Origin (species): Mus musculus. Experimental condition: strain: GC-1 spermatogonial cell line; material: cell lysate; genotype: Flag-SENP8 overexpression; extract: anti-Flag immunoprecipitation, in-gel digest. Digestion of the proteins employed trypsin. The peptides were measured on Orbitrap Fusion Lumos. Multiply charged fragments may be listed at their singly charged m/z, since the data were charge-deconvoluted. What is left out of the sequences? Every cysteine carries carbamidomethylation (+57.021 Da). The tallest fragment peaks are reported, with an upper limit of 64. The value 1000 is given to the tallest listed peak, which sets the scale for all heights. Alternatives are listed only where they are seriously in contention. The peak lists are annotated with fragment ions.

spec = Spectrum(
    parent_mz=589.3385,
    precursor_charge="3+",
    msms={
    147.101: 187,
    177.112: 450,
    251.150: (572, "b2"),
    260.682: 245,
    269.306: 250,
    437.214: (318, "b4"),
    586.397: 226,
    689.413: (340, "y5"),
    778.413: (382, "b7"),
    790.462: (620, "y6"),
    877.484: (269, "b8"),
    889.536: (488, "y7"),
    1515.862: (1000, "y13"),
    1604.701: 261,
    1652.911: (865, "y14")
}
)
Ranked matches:
- LHDAIVEVVTCLLRK (very strong)
Chemical formula: C78H136N22O22S | Calculated mass: 1764.9920 Da | Share of listed intensity explained: 75% | Backbone bonds with an ion: 7 of 14 | From protein: Dynamin-1-like protein (Dnm1l, Q8K1M6) | Residues: 460-474 | Precursor neutral mass: 1764.994 Da | Order taken from the database: D3-A4, I5-E7, C11-K15